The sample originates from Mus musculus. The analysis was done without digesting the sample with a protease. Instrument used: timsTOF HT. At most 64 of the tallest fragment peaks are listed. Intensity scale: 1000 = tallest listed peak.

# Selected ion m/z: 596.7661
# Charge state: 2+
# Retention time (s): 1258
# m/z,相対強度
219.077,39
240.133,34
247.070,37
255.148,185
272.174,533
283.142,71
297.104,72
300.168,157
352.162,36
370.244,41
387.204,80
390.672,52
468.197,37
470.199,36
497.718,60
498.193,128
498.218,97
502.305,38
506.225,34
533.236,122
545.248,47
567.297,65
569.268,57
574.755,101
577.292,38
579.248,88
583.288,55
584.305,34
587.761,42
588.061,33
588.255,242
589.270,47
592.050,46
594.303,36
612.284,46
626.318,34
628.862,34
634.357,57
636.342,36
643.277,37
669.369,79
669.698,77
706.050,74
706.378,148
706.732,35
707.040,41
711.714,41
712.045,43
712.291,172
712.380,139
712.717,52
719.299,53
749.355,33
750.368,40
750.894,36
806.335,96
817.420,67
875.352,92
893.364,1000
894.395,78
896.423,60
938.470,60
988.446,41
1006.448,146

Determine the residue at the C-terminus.
Y, tyrosine.

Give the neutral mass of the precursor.
Take the m/z, subtract 1.00728, multiply what remains by 2, and you get 1191.518 Da.

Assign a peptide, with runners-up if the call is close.
WLSSGEHVDY (99%)

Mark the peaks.
a2 272.174
y2 297.104
b2 300.168
int(HVD) 352.162
b3 387.204
b9^2 506.225
y4 533.236
p-H2O^2 587.761
p-NH3^2 588.255
y6 719.299
y7 806.335
y8-H2O 875.352
y8 893.364
b8 896.423
y9-H2O 988.446
y9 1006.448

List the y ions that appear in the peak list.
y2, y4, y6, y7, y8 and y9.